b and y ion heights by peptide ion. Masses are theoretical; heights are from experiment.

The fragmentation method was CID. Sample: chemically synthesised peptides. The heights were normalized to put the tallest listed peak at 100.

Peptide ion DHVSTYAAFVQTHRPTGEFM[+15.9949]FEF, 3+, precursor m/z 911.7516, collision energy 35
253.0931 [1] <b2>
295.1288 [2] <y2>
352.1559 [13] <b6²⁺>
352.1616 [13] <b3>
423.1931 [1] <b8²⁺>
439.1936 [4] <b4>
442.1973 [2] <y3>
496.7273 [1] <b9²⁺>
540.2413 [2] <b5>
546.2615 [2] <b10²⁺>
589.2327 [1] <y4>
610.2908 [1] <b11²⁺>
660.8146 [2] <b12²⁺>
703.3046 [4] <b6>
707.3165 [2] <y11²⁺>
729.3441 [6] <b13²⁺>
736.3011 [3] <y5>
757.8403 [2] <y12²⁺>
774.3417 [5] <b7>
807.3946 [17] <b14²⁺>
821.8696 [28] <y13²⁺>
845.3788 [17] <b8>
865.3437 [10] <y6>
871.4037 [5] <y14²⁺>
906.4448 [1] <b16²⁺>
922.3651 [2] <y7>
934.9556 [5] <b17²⁺>
944.9380 [7] <y15²⁺>
980.4565 [7] <y16²⁺>
992.4472 [5] <b9>
999.4769 [9] <b18²⁺>
1015.9751 [9] <y17²⁺>
1023.4128 [1] <y8>
1073.0111 [4] <b19²⁺>
1091.5156 [4] <b10>
1097.5067 [17] <y18²⁺>
1120.4656 [9] <y9>
1146.5288 [12] <b20²⁺>
1148.0306 [9] <y19²⁺>
1191.5466 [100] <y20²⁺>
1219.5742 [7] <b11>
1220.0630 [7] <b21²⁺>
1241.0808 [73] <y21²⁺>
1276.5667 [6] <y10>
1284.5842 [9] <b22²⁺>
1309.6102 [1] <y22²⁺>
1320.6219 [2] <b12>
1413.6256 [2] <y11>
1457.6808 [1] <b13>
1514.6732 [1] <y12>
1642.7318 [1] <y13>
1741.8003 [1] <y14>
1811.8823 [1] <b16>

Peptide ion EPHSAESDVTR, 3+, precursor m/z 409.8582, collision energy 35
175.1190 [9] <y1>
188.1212 [18] <y3²⁺>
226.1004 [2] <b4²⁺>
227.1026 [1] <b2>
245.6346 [19] <y4²⁺>
261.6190 [1] <b5²⁺>
276.1666 [100] <y2>
289.1506 [90] <y5²⁺>
326.1403 [4] <b6²⁺>
353.6719 [14] <y6²⁺>
369.6563 [5] <b7²⁺>
375.2350 [91] <y3>
389.1905 [6] <y7²⁺>
427.1698 [6] <b8²⁺>
451.1936 [1] <b4>
476.7040 [6] <b9²⁺>
490.2620 [78] <y4>
522.2307 [6] <b5>
527.2278 [3] <b10²⁺>
577.2940 [74] <y5>
651.2733 [3] <b6>
706.3366 [2] <y6>
738.3053 [1] <b7>
777.3737 [1] <y7>
853.3323 [1] <b8>
864.4058 [1] <y8>
952.4007 [1] <b9>

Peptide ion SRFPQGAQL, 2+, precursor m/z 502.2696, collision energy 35
244.1404 [9] <b2>
260.1605 [9] <y2>
308.6637 [1] <b5²⁺>
331.1976 [2] <y3>
337.1745 [1] <b6²⁺>
372.6930 [12] <b7²⁺>
388.2191 [6] <y4>
391.2088 [10] <b3>
436.7223 [100] <b8²⁺>
458.7536 [1] <y8²⁺>
488.2616 [3] <b4>
516.2776 [1] <y5>
613.3304 [8] <y6>
616.3202 [17] <b5>
673.3416 [3] <b6>
744.3787 [26] <b7>
760.3988 [14] <y7>
872.4373 [7] <b8>
916.4999 [1] <y8>

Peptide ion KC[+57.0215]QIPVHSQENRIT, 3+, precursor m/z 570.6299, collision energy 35
195.1290 [2] <y3²⁺>
209.0994 [1] <b3²⁺>
233.1496 [1] <y2>
252.1505 [1] <y4²⁺>
289.1329 [10] <b2>
314.1678 [3] <b5²⁺>
389.2507 [2] <y3>
417.1915 [3] <b3>
424.2170 [9] <y7²⁺>
432.2314 [9] <b7²⁺>
475.7475 [11] <b8²⁺>
503.2936 [17] <y4>
539.7767 [17] <b9²⁺>
542.2807 [11] <y9²⁺>
590.8071 [13] <y10²⁺>
604.2980 [4] <b10²⁺>
627.3283 [1] <b5>
632.3362 [11] <y5>
647.3491 [27] <y11²⁺>
661.3195 [2] <b11²⁺>
711.3784 [30] <y12²⁺>
726.3967 [19] <b6>
739.3701 [6] <b12²⁺>
760.3948 [17] <y6>
791.3937 [100] <y13²⁺>
795.9121 [23] <b13²⁺>
847.4268 [20] <y7>
863.4556 [4] <b7>
950.4877 [1] <b8>
984.4857 [7] <y8>
1083.5542 [1] <y9>
1180.6069 [9] <y10>
1293.6909 [1] <y11>
1321.6317 [1] <b11>

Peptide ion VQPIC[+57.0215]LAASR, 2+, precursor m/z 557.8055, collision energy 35
175.1190 [1] <y1>
228.1343 [27] <b2>
259.1583 [1] <y5²⁺>
262.1510 [1] <y2>
325.1870 [1] <b3>
333.1881 [2] <y3>
339.1736 [1] <y6²⁺>
395.7156 [1] <y7²⁺>
404.2252 [1] <y4>
438.2711 [1] <b4>
444.2420 [53] <y8²⁺>
508.2713 [1] <y9²⁺>
517.3093 [1] <y5>
598.3018 [1] <b5>
677.3399 [4] <y6>
711.3858 [1] <b6>
782.4229 [1] <b7>
790.4240 [1] <y7>
853.4600 [1] <b8>
887.4767 [100] <y8>
940.4921 [1] <b9>
1015.5353 [1] <y9>

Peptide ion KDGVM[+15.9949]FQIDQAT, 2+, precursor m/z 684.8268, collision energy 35
244.1292 [6] <b2>
301.1506 [3] <b3>
319.1612 [2] <y3>
400.2191 [6] <b4>
434.1881 [7] <y4>
468.2364 [1] <b8²⁺>
525.7499 [2] <b9²⁺>
547.2545 [20] <b5>
547.2722 [20] <y5>
589.7792 [12] <b10²⁺>
625.2977 [100] <b11²⁺>
694.3229 [11] <b6>
822.3815 [27] <b7>
822.3992 [27] <y7>
935.4655 [38] <b8>
969.4346 [6] <y8>
1050.4924 [16] <b9>
1068.5031 [1] <y9>
1125.5245 [1] <y10>
1178.5510 [14] <b10>
1240.5514 [1] <y11>
1249.5881 [1] <b11>

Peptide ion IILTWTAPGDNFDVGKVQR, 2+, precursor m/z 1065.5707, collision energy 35
303.1775 [1] <y2>
340.2595 [1] <b3>
402.2459 [3] <y3>
441.3072 [1] <b4>
530.3409 [2] <y4>
587.3624 [9] <y5>
589.3016 [1] <y10²⁺>
627.3865 [2] <b5>
666.3387 [8] <y12²⁺>
686.4308 [41] <y6>
701.8573 [2] <y13²⁺>
728.4341 [2] <b6>
799.4713 [5] <b7>
801.4577 [4] <y7>
845.4208 [5] <y15²⁺>
864.9514 [1] <b16²⁺>
896.5240 [14] <b8>
914.4856 [1] <b17²⁺>
948.5261 [4] <y8>
952.4867 [12] <y17²⁺>
953.5455 [3] <b9>
978.5149 [1] <b18²⁺>
1009.0287 [1] <y18²⁺>
1068.5724 [1] <b10>
1177.5961 [3] <y10>
1182.6154 [1] <b11>
1234.6174 [4] <y11>
1329.6837 [1] <b12>
1331.6703 [100] <y12>
1402.7074 [28] <y13>
1444.7107 [4] <b13>
1503.7550 [19] <y14>
1543.7792 [1] <b14>
1600.8005 [1] <b15>
1689.8344 [3] <y15>
1728.8955 [1] <b16>
1790.8821 [2] <y16>
1827.9640 [2] <b17>

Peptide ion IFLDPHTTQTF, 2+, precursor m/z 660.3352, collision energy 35
261.1598 [34] <b2>
267.1339 [17] <y2>
362.1949 [2] <b6²⁺>
374.2438 [12] <b3>
395.1925 [3] <y3>
416.2034 [2] <y7²⁺>
463.2425 [2] <b8²⁺>
473.7169 [1] <y8²⁺>
489.2708 [37] <b4>
496.2402 [29] <y4>
527.2719 [6] <b9²⁺>
530.2589 [22] <y9²⁺>
577.7957 [100] <b10²⁺>
586.3235 [15] <b5>
597.2878 [6] <y5>
603.7931 [15] <y10²⁺>
723.3824 [5] <b6>
734.3468 [3] <y6>
824.4301 [10] <b7>
831.3995 [67] <y7>
925.4778 [5] <b8>
946.4265 [34] <y8>
1053.5364 [19] <b9>
1059.5105 [60] <y9>
1154.5841 [6] <b10>
1206.5790 [3] <y10>